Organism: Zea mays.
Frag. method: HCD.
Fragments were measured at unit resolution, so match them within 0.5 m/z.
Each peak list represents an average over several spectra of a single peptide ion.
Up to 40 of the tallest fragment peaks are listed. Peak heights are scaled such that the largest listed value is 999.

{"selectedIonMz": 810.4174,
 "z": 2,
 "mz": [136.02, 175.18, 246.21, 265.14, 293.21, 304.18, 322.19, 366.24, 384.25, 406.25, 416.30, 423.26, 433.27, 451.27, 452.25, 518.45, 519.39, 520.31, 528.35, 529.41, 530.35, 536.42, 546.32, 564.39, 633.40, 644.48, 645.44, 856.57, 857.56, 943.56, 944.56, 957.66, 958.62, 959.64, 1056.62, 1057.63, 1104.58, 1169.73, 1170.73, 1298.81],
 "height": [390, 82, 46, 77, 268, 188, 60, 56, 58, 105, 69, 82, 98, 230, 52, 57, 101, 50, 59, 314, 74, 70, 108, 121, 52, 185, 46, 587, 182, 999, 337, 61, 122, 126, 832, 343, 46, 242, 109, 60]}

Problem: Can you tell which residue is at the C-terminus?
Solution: Arginine, symbol R.

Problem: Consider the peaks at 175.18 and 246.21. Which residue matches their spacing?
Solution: The gap comes to 71.03. The residue that fits is alanine (A), residue mass 71.04.

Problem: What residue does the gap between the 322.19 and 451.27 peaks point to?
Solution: For a gap of 129.08, the match is glutamate (E), with residue mass 129.04.

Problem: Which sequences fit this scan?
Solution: GTYEIISPDDIGLAR (near certain, 99%)

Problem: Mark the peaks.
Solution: 175.18 y1 | 246.21 y2 | 416.30 y4 | 529.41 y5 | 644.48 y6 | 856.57 y8 | 943.56 y9 | 1056.62 y10 | 1169.73 y11 | 1298.81 y12 | 322.19 b3 | 451.27 b4 | 564.39 b5 | 304.18 b3-H2O | 433.27 b4-H2O | 546.32 b5-H2O | 958.62 b9-H2O | 423.26 a4 | 536.42 a5 | 136.02 immonium Y | 452.25 b4 isotope | 530.35 y5 isotope | 645.44 y6 isotope | 857.56 y8 isotope | 944.56 y9 isotope | 1057.63 y10 isotope | 1170.73 y11 isotope

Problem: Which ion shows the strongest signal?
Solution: Ion y9 is the peak at m/z 943.56: the last 9 residues (SPDDIGLAR), charge 1+.

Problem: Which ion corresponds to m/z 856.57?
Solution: The peak at m/z 856.57 is y8: the last 8 residues (PDDIGLAR), charge 1+.

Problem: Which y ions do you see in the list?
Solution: y1, y2, y4, y5, y6, y8, y9, y10, y11 and y12.